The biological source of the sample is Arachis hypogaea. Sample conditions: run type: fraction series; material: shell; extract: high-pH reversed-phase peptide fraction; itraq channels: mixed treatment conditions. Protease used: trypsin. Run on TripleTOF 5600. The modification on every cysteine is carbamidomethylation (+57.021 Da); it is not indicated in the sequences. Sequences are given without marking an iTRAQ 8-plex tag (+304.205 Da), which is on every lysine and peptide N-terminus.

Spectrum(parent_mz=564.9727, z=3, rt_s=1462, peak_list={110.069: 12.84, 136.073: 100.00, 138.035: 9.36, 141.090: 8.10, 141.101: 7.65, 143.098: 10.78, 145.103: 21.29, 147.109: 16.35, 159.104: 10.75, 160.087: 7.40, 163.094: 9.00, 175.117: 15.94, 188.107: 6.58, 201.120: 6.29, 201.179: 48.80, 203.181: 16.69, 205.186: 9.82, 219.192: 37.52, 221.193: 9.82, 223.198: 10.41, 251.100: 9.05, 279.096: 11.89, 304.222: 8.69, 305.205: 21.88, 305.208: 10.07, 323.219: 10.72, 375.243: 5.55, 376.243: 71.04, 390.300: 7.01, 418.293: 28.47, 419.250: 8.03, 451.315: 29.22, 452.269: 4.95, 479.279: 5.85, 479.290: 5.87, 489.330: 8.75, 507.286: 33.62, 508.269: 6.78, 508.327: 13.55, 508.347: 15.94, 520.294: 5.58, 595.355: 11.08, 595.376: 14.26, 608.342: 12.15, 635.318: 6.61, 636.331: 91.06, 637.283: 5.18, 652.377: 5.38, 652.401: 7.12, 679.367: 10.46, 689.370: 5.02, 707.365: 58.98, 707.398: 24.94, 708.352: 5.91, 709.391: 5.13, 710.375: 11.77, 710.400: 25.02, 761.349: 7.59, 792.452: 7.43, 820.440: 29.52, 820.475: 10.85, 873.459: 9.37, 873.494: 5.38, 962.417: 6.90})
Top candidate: AMEALYDSGK, very strong, 99%
Chemical formula: C60[13C]14H121N17[15N]2O23S; Monoisotopic mass: 1691.9014 Da; Precursor error: -3.0 ppm; Share of listed intensity explained: 51%; Bond coverage: 9 of 9; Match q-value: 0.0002; Neutral mass: 1691.896 Da; Order not fixed by the main ion series: none
Fragment annotation: 136.073 immonium Y; 251.100 int YD-28; 279.096 int YD; 376.243 b1; 451.315 y1; 479.290 a2; 507.286 b2; 508.347 y2; 520.294 y7-18(2+); 595.376 y3; 608.342 a3; 636.331 b3; 679.367 a4; 689.370 b4-18; 707.365 b4; 710.400 y4; 792.452 a5; 820.440 b5; 873.459 y5